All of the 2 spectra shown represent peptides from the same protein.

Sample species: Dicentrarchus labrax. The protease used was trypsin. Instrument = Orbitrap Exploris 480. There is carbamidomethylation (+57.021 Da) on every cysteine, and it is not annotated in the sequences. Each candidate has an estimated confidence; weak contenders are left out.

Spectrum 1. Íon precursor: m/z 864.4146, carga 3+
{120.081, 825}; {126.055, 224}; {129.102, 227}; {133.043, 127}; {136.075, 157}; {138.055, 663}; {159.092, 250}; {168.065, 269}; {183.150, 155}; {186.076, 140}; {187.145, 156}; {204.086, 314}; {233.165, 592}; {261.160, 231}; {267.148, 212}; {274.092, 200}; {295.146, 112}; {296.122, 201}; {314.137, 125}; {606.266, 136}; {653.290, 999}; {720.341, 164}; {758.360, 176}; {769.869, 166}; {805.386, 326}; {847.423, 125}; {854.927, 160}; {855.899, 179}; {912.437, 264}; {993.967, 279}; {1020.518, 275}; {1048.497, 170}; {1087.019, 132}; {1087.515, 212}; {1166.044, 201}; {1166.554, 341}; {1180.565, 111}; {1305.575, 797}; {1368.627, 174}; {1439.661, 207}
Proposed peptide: FLGTWYDVAVASTCPHMQSHRK, probability 99%
Assigned peaks: 1020.518 is y8, 1180.565 is y9, 1368.627 is y11, 1439.661 is y12, 720.341 is y12++, 769.869 is y13++, 805.386 is y14++, 854.927 is y15++, 912.437 is y16++, 993.967 is y17++, 1087.019 is y18++, 1166.044 is y20++, 261.160 is b2, 129.102 is y1-H2O, 233.165 is a2, 120.081 is imm. F, 133.043 is imm. C(cam), 136.075 is imm. Y, 159.092 is imm. W, 1087.515 is y18++ M+1, 1166.554 is y20++ M+1

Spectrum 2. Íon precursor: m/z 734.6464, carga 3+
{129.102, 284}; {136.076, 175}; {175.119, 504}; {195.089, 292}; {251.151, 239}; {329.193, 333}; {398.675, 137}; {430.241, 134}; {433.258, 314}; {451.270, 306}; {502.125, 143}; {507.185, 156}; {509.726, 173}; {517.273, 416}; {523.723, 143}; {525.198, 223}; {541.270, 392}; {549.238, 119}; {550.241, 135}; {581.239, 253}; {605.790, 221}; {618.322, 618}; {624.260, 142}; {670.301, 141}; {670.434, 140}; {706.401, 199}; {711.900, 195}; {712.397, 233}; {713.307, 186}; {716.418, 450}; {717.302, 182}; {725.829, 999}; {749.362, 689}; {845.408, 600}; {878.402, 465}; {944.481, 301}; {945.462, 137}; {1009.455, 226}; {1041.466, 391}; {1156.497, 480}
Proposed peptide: HGTCKEM[+15.9949]SVDYEMTSTPGR, probability 99%
Assigned peaks: 175.119 is y1, 329.193 is y3, 430.241 is y4, 517.273 is y5, 618.322 is y6, 749.362 is y7, 878.402 is y8, 1041.466 is y9, 1156.497 is y10, 195.089 is b2, 713.307 is b6, 523.723 is b9++, 581.239 is b10++, 525.198 is int. YEMT, 136.076 is imm. Y

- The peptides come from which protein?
  Protein AMBP (LOC127370529, A0A8P4GKL5).

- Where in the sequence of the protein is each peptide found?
  FLGTWYDVAVASTCPHMQSHRK (41-62), HGTCKEMSVDYEMTSTPGR (88-106).

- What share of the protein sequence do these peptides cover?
  Coverage = 41/356 residues = 12%.